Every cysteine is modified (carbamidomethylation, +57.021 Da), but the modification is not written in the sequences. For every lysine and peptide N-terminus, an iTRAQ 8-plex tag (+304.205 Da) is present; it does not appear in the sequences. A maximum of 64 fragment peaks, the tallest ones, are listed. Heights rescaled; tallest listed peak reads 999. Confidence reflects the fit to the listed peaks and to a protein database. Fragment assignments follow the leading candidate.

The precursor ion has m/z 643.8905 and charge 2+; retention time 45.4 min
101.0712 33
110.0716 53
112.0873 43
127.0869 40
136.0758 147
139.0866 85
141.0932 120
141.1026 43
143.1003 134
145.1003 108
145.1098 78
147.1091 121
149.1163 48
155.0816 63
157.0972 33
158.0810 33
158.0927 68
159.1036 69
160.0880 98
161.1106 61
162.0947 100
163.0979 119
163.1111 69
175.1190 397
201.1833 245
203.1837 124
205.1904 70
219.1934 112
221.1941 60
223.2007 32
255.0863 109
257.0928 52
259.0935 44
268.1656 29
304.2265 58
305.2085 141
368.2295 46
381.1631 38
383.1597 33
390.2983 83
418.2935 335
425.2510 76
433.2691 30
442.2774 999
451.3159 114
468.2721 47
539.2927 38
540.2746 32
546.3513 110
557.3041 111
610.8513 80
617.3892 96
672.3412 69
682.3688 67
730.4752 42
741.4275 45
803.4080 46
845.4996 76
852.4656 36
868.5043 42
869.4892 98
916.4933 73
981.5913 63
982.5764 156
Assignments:
  175.1190 y1
  442.2774 y4
  557.3041 y5
  741.4275 y7
  869.4892 y8
  418.2935 b1
  546.3513 b2
  617.3892 b3
  730.4752 b4
  845.4996 b5
  158.0927 y1-NH3
  368.2295 y3-NH3
  425.2510 y4-NH3
  540.2746 y5-NH3
  852.4656 y8-NH3
  390.2983 a1
  127.0869 int(GP-CO)
  155.0816 int(GP)
  268.1656 int(GPL)
  101.0712 Imm-Q
  112.0873 Imm-R-NH3
Putative IDs:
#1 IQALN[+0.9840]GPLR, probability 0.99
Precursor error: +0.3 ppm; Bond coverage: 6 of 8; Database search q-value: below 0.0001; Source protein: Tenascin (TNC, P24821); Position in protein: 1955-1963; Neutral mass: 1285.766 Da

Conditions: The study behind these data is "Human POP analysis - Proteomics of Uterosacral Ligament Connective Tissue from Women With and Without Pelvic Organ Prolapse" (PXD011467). The origin of the sample is Homo sapiens. Sample details: material: uterosacral ligament connective tissue. Cleavage enzyme: trypsin. Acquisition was done on Q Exactive.